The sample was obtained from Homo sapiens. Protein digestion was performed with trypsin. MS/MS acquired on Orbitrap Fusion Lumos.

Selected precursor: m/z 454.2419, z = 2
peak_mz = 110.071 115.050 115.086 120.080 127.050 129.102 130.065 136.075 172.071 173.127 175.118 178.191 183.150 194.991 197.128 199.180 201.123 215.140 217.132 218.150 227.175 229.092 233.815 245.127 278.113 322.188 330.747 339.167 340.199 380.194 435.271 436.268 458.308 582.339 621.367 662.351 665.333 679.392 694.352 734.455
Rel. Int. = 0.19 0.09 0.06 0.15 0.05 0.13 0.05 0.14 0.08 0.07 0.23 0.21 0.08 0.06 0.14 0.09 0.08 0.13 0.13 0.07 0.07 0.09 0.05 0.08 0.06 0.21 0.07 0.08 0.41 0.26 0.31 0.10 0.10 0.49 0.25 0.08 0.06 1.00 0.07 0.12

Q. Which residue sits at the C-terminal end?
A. Arginine, i.e. R.

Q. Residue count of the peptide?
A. It has 8 residues.

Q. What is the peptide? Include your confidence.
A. GGNPFLFR
Certainty: almost certain, 99%
Next best: none

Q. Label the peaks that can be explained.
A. y1 (175.118) | y2 (322.188) | y3 (435.271) | y4 (582.339) | y5 (679.392) | y5 2+ (340.199) | b2 (115.050) | b3 (229.092) | int. GN (172.071) | int. PF-CO (217.132) | int. PF (245.127) | imm F (120.080)

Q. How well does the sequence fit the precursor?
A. theoretical_mz=454.2429; error=-2.1 ppm.

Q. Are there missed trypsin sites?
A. No missed sites.

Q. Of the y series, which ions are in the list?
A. y1, y2, y3, y4 and y5.